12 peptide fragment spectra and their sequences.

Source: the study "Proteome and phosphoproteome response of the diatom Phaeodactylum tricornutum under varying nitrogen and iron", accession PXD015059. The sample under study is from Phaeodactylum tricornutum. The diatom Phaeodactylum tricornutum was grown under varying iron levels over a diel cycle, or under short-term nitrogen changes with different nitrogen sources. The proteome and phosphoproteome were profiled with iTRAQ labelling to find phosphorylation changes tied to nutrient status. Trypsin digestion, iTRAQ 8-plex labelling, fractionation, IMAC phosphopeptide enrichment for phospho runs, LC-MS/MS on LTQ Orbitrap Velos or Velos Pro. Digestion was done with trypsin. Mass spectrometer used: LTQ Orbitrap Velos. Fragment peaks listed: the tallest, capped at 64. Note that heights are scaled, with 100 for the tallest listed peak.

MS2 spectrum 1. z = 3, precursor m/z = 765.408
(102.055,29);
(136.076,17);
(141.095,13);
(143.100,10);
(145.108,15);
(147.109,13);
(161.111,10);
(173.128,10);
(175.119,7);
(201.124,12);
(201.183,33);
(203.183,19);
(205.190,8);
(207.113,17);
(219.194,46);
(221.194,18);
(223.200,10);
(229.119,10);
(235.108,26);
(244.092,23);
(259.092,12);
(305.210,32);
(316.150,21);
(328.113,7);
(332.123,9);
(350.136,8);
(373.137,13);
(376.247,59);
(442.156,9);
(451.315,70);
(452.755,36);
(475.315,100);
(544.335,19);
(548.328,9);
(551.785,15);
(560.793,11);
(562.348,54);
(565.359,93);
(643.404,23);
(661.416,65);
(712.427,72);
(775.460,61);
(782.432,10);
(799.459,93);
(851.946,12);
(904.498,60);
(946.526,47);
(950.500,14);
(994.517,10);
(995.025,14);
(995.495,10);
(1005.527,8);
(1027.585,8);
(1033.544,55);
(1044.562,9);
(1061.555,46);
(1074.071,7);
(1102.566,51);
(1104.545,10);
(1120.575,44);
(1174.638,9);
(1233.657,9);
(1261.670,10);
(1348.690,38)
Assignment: [iTRAQ8plex]-AVSVNEESLDFSFNK[iTRAQ8plex]
Confidence: 0.99
Alternatives: n/a
Modifications: an iTRAQ 8-plex tag on the N-terminus and an iTRAQ 8-plex tag on K15 | Elemental formula: C88[13C]14H160N24[15N]2O33 | Calculated mass: 2293.2052 Da | Matched intensity: 77% | Cleavages seen: 14 of 14 | Organism: Phaeodactylum tricornutum | Measured neutral mass: 2293.202 Da
Fragment annotation:
102.06  Imm-E
173.13  internal-SL-28
201.12  internal-SL
207.11  internal-FS-28
229.12  internal-LD
235.11  internal-FS
244.09  internal-NE
259.09  internal-EE
305.21  whole tag
316.15  internal-SLD
332.12  internal-DFS-18
350.14  internal-DFS
373.14  internal-NEE
376.25  b1
451.32  y1
475.32  b2
544.34  b3-18
548.33  y2-17
562.35  b3
565.36  y2
643.40  b4-18
661.42  b4
712.43  y3
775.46  b5
782.43  y4-17
799.46  y4
904.50  b6
946.53  y5
1033.54  b7
1061.56  y6
1102.57  b8-18
1120.58  b8
1174.64  y7
1233.66  b9
1261.67  y8
1348.69  b10

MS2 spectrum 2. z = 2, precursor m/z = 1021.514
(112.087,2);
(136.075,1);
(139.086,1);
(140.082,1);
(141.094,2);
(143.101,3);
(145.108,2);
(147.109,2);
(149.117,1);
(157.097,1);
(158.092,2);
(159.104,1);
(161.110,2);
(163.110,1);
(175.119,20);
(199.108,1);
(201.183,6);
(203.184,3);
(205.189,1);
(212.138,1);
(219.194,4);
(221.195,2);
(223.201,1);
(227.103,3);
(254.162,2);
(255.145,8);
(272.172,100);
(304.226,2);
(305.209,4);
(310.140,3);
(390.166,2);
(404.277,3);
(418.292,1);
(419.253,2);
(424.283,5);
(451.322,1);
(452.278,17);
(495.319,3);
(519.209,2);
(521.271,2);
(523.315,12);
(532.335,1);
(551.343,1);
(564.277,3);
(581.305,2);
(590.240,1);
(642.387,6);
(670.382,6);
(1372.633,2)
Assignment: [iTRAQ8plex]-FAFPEYEATTPPDPR
Confidence: 0.90
Alternatives: n/a
Modifications: an iTRAQ 8-plex tag on the N-terminus | Elemental formula: C88[13C]7H136N21[15N]O28 | Calculated mass: 2041.0100 Da | Matched intensity: 81% | Cleavages seen: 6 of 14 | Organism: Phaeodactylum tricornutum | Measured neutral mass: 2041.013 Da
Fragment annotation:
112.09  Imm-R-17
136.08  Imm-Y
158.09  y1-17
175.12  y1
199.11  internal-TP
227.10  internal-PE
254.16  y2-18
255.15  y2-17
272.17  y2
305.21  whole tag
310.14  internal-PPD
390.17  internal-PEY
424.28  a1
452.28  b1
495.32  a2
519.21  internal-PEYE
523.32  b2
564.28  y5-17
581.31  y5
590.24  internal-PEYEA
642.39  a3
670.38  b3
1372.63  y12

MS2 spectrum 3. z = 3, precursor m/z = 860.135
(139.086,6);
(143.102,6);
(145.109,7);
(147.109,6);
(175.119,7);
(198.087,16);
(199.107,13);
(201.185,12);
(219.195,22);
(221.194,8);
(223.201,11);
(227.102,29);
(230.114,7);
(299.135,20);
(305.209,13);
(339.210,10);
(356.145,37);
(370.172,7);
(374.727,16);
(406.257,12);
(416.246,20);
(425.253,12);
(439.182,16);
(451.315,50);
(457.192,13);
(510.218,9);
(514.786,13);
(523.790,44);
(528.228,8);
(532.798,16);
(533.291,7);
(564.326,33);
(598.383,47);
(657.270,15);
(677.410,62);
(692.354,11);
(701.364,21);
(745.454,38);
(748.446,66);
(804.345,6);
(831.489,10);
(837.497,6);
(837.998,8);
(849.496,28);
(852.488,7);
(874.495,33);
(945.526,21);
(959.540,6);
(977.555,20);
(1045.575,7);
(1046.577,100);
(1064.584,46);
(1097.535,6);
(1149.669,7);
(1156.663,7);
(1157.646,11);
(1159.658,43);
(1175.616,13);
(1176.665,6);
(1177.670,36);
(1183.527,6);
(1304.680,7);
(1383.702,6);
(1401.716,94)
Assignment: [iTRAQ8plex]-TSAIATQSIPEETAEFFK[iTRAQ8plex]
Confidence: 0.99
Alternatives: n/a
Modifications: an iTRAQ 8-plex tag on the N-terminus and an iTRAQ 8-plex tag on K18 | Elemental formula: C102[13C]14H184N26[15N]2O37 | Calculated mass: 2577.3788 Da | Matched intensity: 77% | Cleavages seen: 16 of 17 | Organism: Phaeodactylum tricornutum | Measured neutral mass: 2577.383 Da
Fragment annotation:
199.11  internal-PE-28
227.10  internal-PE
230.11  internal-TQ
305.21  whole tag
356.15  internal-PEE
406.26  b1
451.32  y1
457.19  internal-PEET
514.79  y6-18^2
523.79  y6^2
528.23  internal-PEETA
564.33  b3
598.38  y2
657.27  internal-PEETAE
677.41  b4
692.35  y9-18^2
701.36  y9^2
745.45  y3
748.45  b5
831.49  b6-18
849.50  b6
874.50  y4
945.53  y5
959.54  b7-18
977.56  b7
1046.58  y6
1064.58  b8
1149.67  a9
1159.66  b9-18
1175.62  y7
1177.67  b9
1304.68  y8
1383.70  y9-18
1401.72  y9

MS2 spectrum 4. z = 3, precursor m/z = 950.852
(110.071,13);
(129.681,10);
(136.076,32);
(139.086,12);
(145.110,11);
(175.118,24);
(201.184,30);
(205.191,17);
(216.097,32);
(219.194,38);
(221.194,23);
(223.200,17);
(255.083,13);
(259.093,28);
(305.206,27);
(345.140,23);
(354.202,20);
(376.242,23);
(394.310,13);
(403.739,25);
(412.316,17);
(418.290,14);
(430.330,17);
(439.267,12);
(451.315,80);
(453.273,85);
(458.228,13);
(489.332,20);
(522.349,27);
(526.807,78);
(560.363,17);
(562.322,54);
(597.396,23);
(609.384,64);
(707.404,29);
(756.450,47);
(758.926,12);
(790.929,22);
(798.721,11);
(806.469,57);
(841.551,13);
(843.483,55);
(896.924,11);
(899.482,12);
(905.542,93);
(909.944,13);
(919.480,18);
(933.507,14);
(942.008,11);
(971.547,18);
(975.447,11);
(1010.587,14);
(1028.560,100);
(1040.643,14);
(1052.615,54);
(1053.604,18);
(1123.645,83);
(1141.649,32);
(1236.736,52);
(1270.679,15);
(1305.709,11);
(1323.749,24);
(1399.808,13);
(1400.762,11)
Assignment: [iTRAQ8plex]-AIAM[Oxidation]VVFALSQEELGQSFSAK[iTRAQ8plex]
Confidence: 0.99
Alternatives: n/a
Modifications: an iTRAQ 8-plex tag on the N-terminus, oxidation on M4 and an iTRAQ 8-plex tag on K21 | Elemental formula: C114[13C]14H208N30[15N]2O38S | Calculated mass: 2849.5458 Da | Matched intensity: 56% | Cleavages seen: 19 of 20 | Organism: Phaeodactylum tricornutum | Measured neutral mass: 2849.534 Da
Fragment annotation:
216.10  internal-SQ
259.09  internal-EE
345.14  internal-SQE
376.24  b1
451.32  y1
489.33  b2
522.35  y2
560.36  b3
562.32  y8-18^2
609.38  y3
707.40  b4
756.45  y4
806.47  b5
843.48  y5
905.54  b6
971.55  y6
1028.56  y7
1052.62  b7
1123.65  b8
1141.65  y8
1236.74  b9
1270.68  y9
1323.75  b10

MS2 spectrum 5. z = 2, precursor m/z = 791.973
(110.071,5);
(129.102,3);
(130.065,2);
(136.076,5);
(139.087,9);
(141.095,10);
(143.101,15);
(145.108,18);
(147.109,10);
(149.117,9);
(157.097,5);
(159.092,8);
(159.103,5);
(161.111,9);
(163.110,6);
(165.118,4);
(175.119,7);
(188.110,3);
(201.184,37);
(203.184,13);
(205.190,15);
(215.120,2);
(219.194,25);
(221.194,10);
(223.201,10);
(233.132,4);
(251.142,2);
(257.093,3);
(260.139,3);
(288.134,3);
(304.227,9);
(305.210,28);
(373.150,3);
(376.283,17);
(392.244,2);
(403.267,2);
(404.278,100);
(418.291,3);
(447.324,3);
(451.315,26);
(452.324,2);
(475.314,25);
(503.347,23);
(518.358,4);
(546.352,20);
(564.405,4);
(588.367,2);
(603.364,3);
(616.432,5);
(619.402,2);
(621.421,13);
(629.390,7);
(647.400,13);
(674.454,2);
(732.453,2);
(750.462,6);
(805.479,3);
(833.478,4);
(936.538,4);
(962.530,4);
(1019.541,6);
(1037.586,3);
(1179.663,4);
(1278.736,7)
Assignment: [iTRAQ8plex]-VAATWEGIK[iTRAQ8plex]
Confidence: 0.99
Alternatives: n/a
Modifications: an iTRAQ 8-plex tag on the N-terminus and an iTRAQ 8-plex tag on K9 | Elemental formula: C59[13C]14H119N17[15N]2O19 | Calculated mass: 1581.9340 Da | Matched intensity: 50% | Cleavages seen: 8 of 8 | Organism: Phaeodactylum tricornutum | Measured neutral mass: 1581.931 Da
Fragment annotation:
159.09  Imm-W
260.14  internal-TW-28
288.13  internal-TW
305.21  whole tag
373.15  internal-WEG
376.28  a1
404.28  b1
447.32  a2
451.32  y1
475.31  b2
518.36  a3
546.35  b3
564.41  y2
619.40  a4
621.42  y3
629.39  b4-18
647.40  b4
732.45  y4-18
750.46  y4
805.48  a5
833.48  b5
936.54  y5
1019.54  b7
1037.59  y6
1179.66  y8

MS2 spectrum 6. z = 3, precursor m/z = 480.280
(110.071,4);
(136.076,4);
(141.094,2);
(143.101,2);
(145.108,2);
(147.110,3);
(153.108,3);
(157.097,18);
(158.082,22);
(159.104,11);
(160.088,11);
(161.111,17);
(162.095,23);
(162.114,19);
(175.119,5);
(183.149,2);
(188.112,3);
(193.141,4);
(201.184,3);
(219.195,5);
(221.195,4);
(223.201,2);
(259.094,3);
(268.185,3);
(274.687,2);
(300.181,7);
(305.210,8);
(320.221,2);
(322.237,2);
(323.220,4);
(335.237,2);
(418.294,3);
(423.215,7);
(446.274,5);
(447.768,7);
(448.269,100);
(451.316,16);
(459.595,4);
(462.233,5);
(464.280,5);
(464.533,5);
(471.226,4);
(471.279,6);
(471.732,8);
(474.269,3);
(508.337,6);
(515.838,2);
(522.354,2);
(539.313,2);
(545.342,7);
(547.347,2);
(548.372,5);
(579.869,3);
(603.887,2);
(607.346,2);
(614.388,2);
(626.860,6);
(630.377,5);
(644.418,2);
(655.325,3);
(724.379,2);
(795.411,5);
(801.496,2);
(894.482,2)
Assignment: [iTRAQ8plex]-TSSSGAVVATVR
Confidence: 0.90
Alternatives: n/a
Modifications: an iTRAQ 8-plex tag on the N-terminus | Elemental formula: C53[13C]7H107N18[15N]O21 | Calculated mass: 1437.8094 Da | Matched intensity: 7% | Cleavages seen: 5 of 11 | Organism: Phaeodactylum tricornutum | Measured neutral mass: 1437.818 Da
Fragment annotation:
175.12  y1
446.27  y4
474.27  parent-18^3
545.34  y5
644.42  y6
724.38  b5
795.41  b6
894.48  b7

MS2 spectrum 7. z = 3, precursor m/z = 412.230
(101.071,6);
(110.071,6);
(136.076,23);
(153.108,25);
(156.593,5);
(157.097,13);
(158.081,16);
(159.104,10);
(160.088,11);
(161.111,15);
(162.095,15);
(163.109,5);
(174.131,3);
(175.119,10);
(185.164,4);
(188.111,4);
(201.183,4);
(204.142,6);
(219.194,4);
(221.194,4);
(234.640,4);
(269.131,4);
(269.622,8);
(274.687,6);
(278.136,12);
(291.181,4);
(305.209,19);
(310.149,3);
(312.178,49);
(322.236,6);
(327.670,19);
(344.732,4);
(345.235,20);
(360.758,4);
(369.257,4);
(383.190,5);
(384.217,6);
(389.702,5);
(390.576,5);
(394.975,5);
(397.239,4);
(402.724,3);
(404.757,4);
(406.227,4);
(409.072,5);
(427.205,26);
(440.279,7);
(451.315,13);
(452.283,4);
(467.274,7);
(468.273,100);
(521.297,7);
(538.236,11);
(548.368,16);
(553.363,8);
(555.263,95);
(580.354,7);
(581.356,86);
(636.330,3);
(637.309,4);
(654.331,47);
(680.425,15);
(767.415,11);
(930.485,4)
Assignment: [iTRAQ8plex]-YLVQDHR
Confidence: 0.99
Alternatives: n/a
Modifications: an iTRAQ 8-plex tag on the N-terminus | Elemental formula: C48[13C]7H87N16[15N]O15 | Calculated mass: 1233.6773 Da | Matched intensity: 64% | Cleavages seen: 6 of 6 | Organism: Phaeodactylum tricornutum | Measured neutral mass: 1233.668 Da
Fragment annotation:
101.07  Imm-Q
110.07  Imm-H
136.08  Imm-Y
156.59  y2^2
175.12  y1
269.13  y4-18^2
269.62  y4-17^2
278.14  y4^2
312.18  y2
327.67  y5^2
406.23  parent-18^3
427.21  y3
440.28  a1
468.27  b1
538.24  y4-17
553.36  a2
555.26  y4
581.36  b2
637.31  y5-17
654.33  y5
680.43  b3
767.42  y6

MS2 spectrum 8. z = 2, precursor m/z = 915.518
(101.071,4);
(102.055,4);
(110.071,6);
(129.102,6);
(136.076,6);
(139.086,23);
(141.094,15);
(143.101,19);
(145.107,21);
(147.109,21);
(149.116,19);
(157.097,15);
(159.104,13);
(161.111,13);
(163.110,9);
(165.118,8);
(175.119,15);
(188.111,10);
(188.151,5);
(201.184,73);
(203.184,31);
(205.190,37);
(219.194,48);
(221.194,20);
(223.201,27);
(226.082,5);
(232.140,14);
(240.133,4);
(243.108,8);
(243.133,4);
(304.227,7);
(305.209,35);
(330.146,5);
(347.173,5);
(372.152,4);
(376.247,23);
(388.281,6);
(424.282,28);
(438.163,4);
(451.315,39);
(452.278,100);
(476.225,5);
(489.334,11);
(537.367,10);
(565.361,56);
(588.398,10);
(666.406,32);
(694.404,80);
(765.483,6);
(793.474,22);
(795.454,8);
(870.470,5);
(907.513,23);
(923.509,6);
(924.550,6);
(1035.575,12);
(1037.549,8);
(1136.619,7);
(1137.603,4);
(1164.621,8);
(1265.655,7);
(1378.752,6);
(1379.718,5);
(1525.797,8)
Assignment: [iTRAQ8plex]-FLEVNQETNK[iTRAQ8plex]
Confidence: 0.99
Alternatives: n/a
Modifications: an iTRAQ 8-plex tag on the N-terminus and an iTRAQ 8-plex tag on K10 | Elemental formula: C67[13C]14H132N20[15N]2O25 | Calculated mass: 1829.0144 Da | Matched intensity: 47% | Cleavages seen: 9 of 9 | Organism: Phaeodactylum tricornutum | Measured neutral mass: 1829.021 Da
Fragment annotation:
101.07  Imm-Q
102.06  Imm-E
243.11  internal-NQ
243.13  internal-LE
305.21  whole tag
372.15  internal-NQE
424.28  a1
451.32  y1
452.28  b1
537.37  a2
565.36  b2
666.41  y3
694.40  b3
765.48  a4
793.47  b4
795.45  y4
907.51  b5
923.51  y5
1035.58  b6
1037.55  y6
1136.62  y7
1164.62  b7
1265.66  b8
1378.75  y9
1379.72  b9

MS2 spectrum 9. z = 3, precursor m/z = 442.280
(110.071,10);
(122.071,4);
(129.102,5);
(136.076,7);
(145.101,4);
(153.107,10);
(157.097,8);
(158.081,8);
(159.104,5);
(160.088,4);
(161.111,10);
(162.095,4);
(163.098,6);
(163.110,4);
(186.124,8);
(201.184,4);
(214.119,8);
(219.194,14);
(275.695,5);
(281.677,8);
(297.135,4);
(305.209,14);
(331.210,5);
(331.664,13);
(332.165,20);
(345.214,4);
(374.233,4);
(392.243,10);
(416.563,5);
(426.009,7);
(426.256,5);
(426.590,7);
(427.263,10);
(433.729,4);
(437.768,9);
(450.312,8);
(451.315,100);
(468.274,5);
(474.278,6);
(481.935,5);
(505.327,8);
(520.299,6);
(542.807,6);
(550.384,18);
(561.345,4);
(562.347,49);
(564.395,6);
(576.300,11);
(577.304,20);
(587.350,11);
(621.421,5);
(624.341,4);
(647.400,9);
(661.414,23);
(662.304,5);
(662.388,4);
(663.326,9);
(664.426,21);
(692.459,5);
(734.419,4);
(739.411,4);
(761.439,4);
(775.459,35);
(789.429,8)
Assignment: [iTRAQ8plex]-SIGVNVK[iTRAQ8plex]
Confidence: 0.90
Alternatives: n/a
Modifications: an iTRAQ 8-plex tag on the N-terminus and an iTRAQ 8-plex tag on K7 | Elemental formula: C45[13C]14H105N15[15N]2O16 | Calculated mass: 1323.8336 Da | Matched intensity: 49% | Cleavages seen: 6 of 6 | Organism: Phaeodactylum tricornutum | Measured neutral mass: 1323.818 Da
Fragment annotation:
129.10  internal-GV-28
157.10  internal-GV
186.12  internal-VN-28
214.12  internal-VN
275.70  y2^2
305.21  whole tag
392.24  b1
451.32  y1
505.33  b2
550.38  y2
562.35  b3
647.40  y3-17
661.41  b4
664.43  y3
775.46  b5

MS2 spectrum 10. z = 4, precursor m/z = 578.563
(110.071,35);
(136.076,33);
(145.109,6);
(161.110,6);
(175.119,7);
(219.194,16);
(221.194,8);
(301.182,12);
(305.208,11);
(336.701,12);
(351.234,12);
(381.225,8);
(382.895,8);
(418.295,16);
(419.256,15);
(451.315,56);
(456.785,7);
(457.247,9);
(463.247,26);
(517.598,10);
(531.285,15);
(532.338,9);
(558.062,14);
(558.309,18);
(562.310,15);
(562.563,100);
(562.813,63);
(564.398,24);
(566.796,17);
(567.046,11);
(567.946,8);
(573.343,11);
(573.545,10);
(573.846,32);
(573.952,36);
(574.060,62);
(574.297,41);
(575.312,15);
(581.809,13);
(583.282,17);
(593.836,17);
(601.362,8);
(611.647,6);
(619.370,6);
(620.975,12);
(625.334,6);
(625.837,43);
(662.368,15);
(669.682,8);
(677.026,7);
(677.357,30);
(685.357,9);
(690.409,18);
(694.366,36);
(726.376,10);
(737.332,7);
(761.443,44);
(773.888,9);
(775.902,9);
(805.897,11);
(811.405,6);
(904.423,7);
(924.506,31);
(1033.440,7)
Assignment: [iTRAQ8plex]-NLSAAYHTVSM[Oxidation]DHLK[iTRAQ8plex]
Confidence: 0.99
Alternatives: n/a
Modifications: an iTRAQ 8-plex tag on the N-terminus, oxidation on M11 and an iTRAQ 8-plex tag on K15 | Elemental formula: C87[13C]14H163N27[15N]2O30S | Calculated mass: 2310.2252 Da | Matched intensity: 69% | Cleavages seen: 11 of 14 | Organism: Phaeodactylum tricornutum | Measured neutral mass: 2310.223 Da
Fragment annotation:
110.07  Imm-H
136.08  Imm-Y
351.23  y3^2
419.26  b1
451.32  y1
463.25  y9^3
517.60  y10^3
531.29  b7^2
532.34  b2
562.56  parent-64^4
562.81  parent-64^4 isotope
564.40  y2
566.80  y7-17^2
574.06  parent-18^4
574.30  parent-17^4
575.31  y7^2
581.81  b8^2
583.28  b13^3
593.84  y8-64^2
601.36  b3-18
619.37  b3
620.98  b14^3
625.84  y8^2
662.37  y9-64^2
685.36  y9-18^2
690.41  b4
694.37  y9^2
761.44  b5
775.90  y10^2
805.90  b12^2
811.41  y11^2
924.51  b6

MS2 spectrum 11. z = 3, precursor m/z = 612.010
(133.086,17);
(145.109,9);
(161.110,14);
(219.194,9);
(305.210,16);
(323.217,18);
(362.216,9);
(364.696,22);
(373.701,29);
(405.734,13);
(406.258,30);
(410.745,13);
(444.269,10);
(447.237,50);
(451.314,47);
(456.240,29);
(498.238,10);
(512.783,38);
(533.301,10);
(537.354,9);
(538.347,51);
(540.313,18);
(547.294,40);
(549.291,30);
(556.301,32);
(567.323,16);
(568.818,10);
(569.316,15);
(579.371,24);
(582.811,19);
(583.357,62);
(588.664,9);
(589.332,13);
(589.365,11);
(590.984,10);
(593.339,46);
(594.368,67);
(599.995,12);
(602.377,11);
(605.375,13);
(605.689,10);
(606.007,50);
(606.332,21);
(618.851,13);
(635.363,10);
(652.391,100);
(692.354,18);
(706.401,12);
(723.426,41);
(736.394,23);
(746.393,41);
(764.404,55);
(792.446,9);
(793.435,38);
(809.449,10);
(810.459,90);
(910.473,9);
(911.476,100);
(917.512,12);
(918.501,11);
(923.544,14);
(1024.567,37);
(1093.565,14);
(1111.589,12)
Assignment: [iTRAQ8plex]-TPSSSFLSANSK[iTRAQ8plex]
Confidence: 0.99
Alternatives: n/a
Modifications: an iTRAQ 8-plex tag on the N-terminus and an iTRAQ 8-plex tag on K12 | Elemental formula: C66[13C]14H132N20[15N]2O26 | Calculated mass: 1833.0094 Da | Matched intensity: 49% | Cleavages seen: 8 of 11 | Organism: Phaeodactylum tricornutum | Measured neutral mass: 1833.008 Da
Fragment annotation:
305.21  whole tag
362.22  y4^2
405.73  y5^2
406.26  b1
451.31  y1
538.35  y2
606.01  parent-18^3
606.33  parent-17^3
635.36  y3-17
652.39  y3
706.40  y4-17
723.43  y4
746.39  b5-18
764.40  b5
792.45  y5-18
793.44  y5-17
810.46  y5
911.48  b6
917.51  parent^2
923.54  y6
1024.57  b7
1111.59  b8

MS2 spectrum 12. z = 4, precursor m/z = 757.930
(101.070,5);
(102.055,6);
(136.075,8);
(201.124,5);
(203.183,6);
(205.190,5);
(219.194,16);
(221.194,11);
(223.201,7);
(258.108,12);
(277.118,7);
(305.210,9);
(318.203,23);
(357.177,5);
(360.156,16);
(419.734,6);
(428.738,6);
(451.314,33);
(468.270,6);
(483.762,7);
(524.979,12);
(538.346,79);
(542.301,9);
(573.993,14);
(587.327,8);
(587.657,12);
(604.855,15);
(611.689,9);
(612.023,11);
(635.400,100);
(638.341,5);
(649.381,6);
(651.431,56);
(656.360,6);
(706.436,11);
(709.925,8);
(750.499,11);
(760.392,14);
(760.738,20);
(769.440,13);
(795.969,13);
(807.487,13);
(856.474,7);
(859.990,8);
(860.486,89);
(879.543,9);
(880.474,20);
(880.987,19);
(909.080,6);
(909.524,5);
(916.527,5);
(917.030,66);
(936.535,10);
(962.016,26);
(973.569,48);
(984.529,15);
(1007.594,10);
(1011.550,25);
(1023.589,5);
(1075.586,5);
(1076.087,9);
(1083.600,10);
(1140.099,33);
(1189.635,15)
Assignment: [iTRAQ8plex]-YTSLSQVEDK[iTRAQ8plex]YVQEVLSK[iTRAQ8plex]
Confidence: 0.99
Alternatives: n/a
Modifications: an iTRAQ 8-plex tag on the N-terminus, an iTRAQ 8-plex tag on K10 and an iTRAQ 8-plex tag on K18 | Elemental formula: C115[13C]21H222N31[15N]3O42 | Calculated mass: 3027.6896 Da | Matched intensity: 46% | Cleavages seen: 14 of 17 | Organism: Phaeodactylum tricornutum | Measured neutral mass: 3027.691 Da
Fragment annotation:
101.07  Imm-Q
102.06  Imm-E
136.08  Imm-Y
201.12  internal-SL
258.11  internal-QE
305.21  whole tag
357.18  internal-QVE
451.31  y1
468.27  b1
538.35  y2
638.34  b3-18
649.38  y11^3
651.43  y3
656.36  b3
750.50  y4
769.44  b4
856.47  b5
879.54  y5
880.47  b10^2
962.02  b11^2
973.57  y11^2
984.53  b6
1007.59  y6
1011.55  b12^2
1075.59  b13^2
1076.09  b13^2 isotope
1083.60  b7
1140.10  b14^2
1189.64  b15^2